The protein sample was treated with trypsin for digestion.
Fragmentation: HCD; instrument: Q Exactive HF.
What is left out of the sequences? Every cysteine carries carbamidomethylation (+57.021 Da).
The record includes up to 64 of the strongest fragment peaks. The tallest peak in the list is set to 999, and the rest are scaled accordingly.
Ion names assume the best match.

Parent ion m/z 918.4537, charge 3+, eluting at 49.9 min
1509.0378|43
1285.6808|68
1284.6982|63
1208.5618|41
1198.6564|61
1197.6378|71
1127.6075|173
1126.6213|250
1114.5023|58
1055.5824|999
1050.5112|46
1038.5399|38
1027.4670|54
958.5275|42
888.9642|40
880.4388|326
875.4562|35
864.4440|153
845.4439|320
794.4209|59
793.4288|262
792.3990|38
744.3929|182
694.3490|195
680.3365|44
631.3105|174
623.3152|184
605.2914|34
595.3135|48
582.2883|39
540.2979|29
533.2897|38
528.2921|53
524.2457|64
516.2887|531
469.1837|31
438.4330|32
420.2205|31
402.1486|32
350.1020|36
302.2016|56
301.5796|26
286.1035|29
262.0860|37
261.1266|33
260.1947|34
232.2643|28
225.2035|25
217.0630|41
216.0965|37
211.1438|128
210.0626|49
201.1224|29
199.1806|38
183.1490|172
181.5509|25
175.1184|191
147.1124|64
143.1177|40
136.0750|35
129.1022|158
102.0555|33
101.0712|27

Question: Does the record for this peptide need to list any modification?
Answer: Modified: yes (oxidation on M15).

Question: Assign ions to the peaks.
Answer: 175.12: y1 | 516.29: y5 | 631.31: y6 | 744.39: y7 | 845.44: y8 | 958.53: y9 | 1055.58: y10 | 528.29: y10++ | 1126.62: y11 | 1197.64: y12 | 1284.70: y13 | 524.25: b5 | 623.32: b6 | 694.35: b7 | 793.43: b8 | 864.44: b9 | 1038.54: y10-NH3 | 143.12: a2 | 595.31: a6 | 183.15: int. PL-CO | 211.14: int. PL | 216.10: int. GGT | 262.09: int. NM(ox) | 540.30: int. PLTLD | 102.06: immonium E

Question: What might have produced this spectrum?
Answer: LGESHVAVAGGTENM(ox)SAAPLTLDGNVAR, probability 99%